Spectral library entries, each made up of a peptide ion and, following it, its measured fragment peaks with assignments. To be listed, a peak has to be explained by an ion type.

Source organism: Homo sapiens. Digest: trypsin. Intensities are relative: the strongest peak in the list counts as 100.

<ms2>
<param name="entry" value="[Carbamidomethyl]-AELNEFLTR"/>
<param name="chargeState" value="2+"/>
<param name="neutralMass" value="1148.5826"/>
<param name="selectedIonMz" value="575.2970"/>
<Mz>230.1119 244.0927 258.1068 371.1890 389.2513 391.1611 536.3170 614.2836 665.3642 761.3979 762.3723 779.4038 875.4506 892.4883 1004.5157 1021.5302</Mz>
<I>6 3 19 4 9 2 32 3 32 3 4 70 4 100 4 30</I>
<assignment>"a2" "int NE" "b2" "b3" "y3" "int NEF" "y4" "b5" "y5" "y6-H2O" "y6-NH3" "y6" "y7-NH3" "y7" "y8-NH3" "y8"</assignment>
</ms2>
Estimated probability: 85%